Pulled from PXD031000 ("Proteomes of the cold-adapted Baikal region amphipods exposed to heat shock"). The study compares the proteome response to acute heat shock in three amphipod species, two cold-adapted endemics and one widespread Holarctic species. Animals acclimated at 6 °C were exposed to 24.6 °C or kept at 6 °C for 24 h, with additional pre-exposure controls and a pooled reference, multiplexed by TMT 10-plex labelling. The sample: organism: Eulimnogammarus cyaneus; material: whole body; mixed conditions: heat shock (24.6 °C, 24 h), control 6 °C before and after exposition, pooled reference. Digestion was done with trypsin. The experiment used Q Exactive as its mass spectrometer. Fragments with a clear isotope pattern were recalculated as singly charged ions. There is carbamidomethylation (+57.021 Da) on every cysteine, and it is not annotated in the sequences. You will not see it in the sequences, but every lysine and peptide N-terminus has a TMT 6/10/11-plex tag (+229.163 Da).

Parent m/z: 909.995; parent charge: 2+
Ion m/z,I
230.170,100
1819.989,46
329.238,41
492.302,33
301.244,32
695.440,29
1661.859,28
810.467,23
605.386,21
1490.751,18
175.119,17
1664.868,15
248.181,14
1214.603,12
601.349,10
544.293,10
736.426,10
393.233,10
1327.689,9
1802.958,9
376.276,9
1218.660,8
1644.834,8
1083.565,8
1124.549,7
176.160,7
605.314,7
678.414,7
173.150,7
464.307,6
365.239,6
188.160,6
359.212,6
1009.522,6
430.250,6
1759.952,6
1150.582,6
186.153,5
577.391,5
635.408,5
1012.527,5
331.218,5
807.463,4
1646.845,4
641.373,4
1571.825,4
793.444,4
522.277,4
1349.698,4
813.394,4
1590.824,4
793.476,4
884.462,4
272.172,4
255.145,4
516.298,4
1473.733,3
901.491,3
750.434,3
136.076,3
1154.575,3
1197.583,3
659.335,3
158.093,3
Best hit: EANPGDNVGFNVK - 45%
Measured neutral mass: 1817.975 Da
Fragment assignments: 230.170 [whole tag], 331.218 [a1], 359.212 [b1], 376.276 [y1], 430.250 [b2], 516.298 [a3], 544.293 [b3], 793.476 [y5], 813.394 [b6]